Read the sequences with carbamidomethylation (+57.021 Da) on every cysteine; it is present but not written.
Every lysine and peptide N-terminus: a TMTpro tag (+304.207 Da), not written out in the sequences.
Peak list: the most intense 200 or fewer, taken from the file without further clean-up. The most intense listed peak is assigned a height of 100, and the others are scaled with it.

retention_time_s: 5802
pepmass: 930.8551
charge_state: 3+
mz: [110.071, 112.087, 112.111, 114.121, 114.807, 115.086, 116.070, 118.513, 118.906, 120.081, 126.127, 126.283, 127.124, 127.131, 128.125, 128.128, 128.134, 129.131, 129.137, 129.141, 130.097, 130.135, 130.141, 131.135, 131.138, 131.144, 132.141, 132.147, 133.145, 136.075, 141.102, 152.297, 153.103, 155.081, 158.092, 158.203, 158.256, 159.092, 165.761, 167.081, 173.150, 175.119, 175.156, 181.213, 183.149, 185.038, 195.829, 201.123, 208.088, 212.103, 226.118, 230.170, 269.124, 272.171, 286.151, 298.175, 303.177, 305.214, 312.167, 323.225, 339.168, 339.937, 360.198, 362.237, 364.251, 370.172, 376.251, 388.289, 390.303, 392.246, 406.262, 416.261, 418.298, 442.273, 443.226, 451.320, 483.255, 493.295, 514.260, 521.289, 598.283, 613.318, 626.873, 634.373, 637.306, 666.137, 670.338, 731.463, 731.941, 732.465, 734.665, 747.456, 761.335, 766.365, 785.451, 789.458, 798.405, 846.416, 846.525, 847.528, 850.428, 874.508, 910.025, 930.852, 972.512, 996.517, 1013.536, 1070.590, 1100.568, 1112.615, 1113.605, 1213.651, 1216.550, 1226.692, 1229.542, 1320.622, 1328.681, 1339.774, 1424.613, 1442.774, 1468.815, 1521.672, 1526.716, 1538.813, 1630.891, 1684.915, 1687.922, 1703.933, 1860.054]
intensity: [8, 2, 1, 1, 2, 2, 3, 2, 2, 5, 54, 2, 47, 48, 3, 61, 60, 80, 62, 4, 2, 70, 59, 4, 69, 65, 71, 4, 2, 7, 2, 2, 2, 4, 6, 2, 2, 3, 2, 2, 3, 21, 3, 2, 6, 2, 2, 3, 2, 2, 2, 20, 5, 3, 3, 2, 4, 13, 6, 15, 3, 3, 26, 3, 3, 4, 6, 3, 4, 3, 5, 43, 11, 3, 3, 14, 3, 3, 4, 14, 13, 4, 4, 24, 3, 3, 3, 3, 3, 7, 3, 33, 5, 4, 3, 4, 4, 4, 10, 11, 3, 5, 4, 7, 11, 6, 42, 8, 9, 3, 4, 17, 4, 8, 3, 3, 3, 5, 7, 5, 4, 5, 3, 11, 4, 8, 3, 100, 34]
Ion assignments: 112.087 is immonium R-17; 126.127 is reporter ion; 127.124 is reporter ion; 127.131 is reporter ion; 128.125 is reporter ion; 128.128 is reporter ion; 128.134 is reporter ion; 129.131 is reporter ion; 129.137 is reporter ion; 129.141 is reporter ion; 130.135 is reporter ion; 130.141 is reporter ion; 131.135 is reporter ion; 131.138 is reporter ion; 131.144 is reporter ion; 132.141 is reporter ion; 132.147 is reporter ion; 133.145 is reporter ion; 158.092 is y1-17; 175.119 is y1; 286.151 is y2-17; 303.177 is y2; 305.214 is cleaved tag; 360.198 is y3; 390.303 is a1; 418.298 is b1; 626.873 is b6^2; 731.941 is b8^2; 789.458 is b9^2; 874.508 is b11^2; 910.025 is b12^2; 930.852 is prec^3; 972.512 is y9; 1100.568 is y11; 1213.651 is y12; 1328.681 is y13; 1538.813 is y15
Sequence: LSGEKEPLDLGAPISSLDGQR (prob. 98%)
Calculated monoisotopic mass: 2789.5420 Da; Precursor error: +0.5 ppm; Matched intensity: 59%; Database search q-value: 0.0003; Taxon: Mus musculus; Precursor neutral mass: 2789.543 Da

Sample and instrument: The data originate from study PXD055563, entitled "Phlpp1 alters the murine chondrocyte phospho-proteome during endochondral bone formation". Organism(s): Mus musculus. Conditions of this sample: material: chondrocytes; extract: total protein (unenriched); fraction: 05. The proteins underwent trypsin digestion. The mass spectrometer was Orbitrap Fusion Lumos.